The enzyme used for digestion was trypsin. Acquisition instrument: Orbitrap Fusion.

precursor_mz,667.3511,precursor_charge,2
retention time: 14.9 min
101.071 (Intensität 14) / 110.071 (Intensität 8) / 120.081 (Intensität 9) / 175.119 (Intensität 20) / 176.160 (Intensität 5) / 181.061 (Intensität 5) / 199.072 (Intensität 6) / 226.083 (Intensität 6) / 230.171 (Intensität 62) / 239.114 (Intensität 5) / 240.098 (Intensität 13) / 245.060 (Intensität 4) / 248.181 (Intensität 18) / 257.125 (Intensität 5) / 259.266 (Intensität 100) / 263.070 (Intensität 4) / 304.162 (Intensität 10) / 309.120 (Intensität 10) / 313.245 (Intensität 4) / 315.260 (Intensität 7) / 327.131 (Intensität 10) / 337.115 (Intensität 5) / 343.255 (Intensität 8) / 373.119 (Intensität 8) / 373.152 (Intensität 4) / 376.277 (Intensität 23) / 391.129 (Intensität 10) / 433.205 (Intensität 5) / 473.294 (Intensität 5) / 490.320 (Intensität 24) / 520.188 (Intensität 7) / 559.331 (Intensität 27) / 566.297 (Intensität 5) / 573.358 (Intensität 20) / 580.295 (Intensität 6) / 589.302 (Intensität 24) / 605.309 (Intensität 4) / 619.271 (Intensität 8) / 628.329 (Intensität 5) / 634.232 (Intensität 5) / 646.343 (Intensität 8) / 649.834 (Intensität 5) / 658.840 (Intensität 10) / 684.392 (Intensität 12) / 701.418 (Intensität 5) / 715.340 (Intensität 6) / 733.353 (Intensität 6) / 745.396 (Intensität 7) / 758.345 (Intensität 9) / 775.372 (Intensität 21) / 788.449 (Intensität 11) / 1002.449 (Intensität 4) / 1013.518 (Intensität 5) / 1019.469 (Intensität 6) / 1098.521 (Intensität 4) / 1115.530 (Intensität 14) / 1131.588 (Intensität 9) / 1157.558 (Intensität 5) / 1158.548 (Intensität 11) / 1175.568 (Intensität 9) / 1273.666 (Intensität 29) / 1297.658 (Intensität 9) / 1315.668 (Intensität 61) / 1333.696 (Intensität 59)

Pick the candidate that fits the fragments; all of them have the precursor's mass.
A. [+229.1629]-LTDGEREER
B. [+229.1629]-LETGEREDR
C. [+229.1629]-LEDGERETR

A, peptide [+229.1629]-LTDGEREER. Tally of matched b and y ions: 9 for A, 3 for B and 3 for C.

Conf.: near certain
What each peak is: whole tag (230.17); precursor (1333.70); b3 (559.33); y4 (589.30); y6 (775.37); y1 (175.12); precursor-NH3 2+ (658.84); y2 (304.16); y6-NH3 (758.35); b1 (343.26); b5 (745.40); a1 (315.26); b8 2+ (580.30); b7-NH3 (1013.52); y3 (433.21)